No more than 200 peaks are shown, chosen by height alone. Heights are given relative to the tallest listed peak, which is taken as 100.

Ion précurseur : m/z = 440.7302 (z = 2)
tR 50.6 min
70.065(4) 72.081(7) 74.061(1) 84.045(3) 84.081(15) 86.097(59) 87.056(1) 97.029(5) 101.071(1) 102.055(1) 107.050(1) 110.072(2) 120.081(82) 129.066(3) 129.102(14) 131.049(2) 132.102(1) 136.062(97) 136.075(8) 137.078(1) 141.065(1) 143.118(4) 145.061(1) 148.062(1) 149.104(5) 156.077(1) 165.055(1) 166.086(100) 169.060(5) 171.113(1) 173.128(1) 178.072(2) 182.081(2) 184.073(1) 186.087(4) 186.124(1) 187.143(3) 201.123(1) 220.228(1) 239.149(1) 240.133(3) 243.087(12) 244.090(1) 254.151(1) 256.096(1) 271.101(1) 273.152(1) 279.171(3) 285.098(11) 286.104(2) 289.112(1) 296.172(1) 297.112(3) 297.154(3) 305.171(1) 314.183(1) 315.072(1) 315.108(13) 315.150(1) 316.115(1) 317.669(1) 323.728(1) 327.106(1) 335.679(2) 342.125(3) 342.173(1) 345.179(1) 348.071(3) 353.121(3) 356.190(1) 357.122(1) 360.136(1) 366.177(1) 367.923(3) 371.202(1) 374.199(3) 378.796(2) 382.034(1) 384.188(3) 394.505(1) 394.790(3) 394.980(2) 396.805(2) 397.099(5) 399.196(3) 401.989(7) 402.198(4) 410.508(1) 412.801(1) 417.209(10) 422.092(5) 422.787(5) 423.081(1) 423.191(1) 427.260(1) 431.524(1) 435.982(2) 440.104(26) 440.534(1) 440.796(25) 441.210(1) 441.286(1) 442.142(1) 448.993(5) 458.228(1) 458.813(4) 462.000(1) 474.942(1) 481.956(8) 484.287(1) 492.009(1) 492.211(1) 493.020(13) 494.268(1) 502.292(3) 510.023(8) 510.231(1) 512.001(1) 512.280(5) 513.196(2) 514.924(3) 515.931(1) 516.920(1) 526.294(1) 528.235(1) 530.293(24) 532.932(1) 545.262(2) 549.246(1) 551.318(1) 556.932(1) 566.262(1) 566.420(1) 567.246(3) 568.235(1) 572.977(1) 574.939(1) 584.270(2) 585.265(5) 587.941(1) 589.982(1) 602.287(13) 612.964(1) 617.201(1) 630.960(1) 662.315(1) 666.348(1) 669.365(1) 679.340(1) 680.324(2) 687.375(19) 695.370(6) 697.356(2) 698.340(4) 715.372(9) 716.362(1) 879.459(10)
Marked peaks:
84.045,imm. Q-NH3
84.081,imm. K-NH3
86.097,imm. L/I
101.071,imm. Q
120.081,imm. F
143.118,internal-GL-CO
145.061,internal-GS
166.086,y1
169.060,b2-NH3
171.113,internal-GL
186.087,b2
186.124,internal-KG
279.171,y2
289.112,internal-GSSG
296.172,b3-H2O
297.154,b3-NH3
314.183,b3
371.202,b4
458.228,b5
528.235,b6-NH3
545.262,b6
584.270,b7-H2O
585.265,b7-NH3
602.287,b7
687.375,a8
695.370,y7
697.356,b8-H2O
698.340,b8-NH3
715.372,b8
Proposed peptide: GQKGSSGLF
Chance of being right: 99%
Modified residues: none; Calculated mass: 879.4450 Da; Mass error: +0.9 ppm; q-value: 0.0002

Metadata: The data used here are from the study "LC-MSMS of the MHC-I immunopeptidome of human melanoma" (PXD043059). The specimen is from Homo sapiens. Conditions of this sample: extract: MHC class I immunoprecipitated peptides. No protease was used to prepare these peptides. Spectrometer: orbitrap.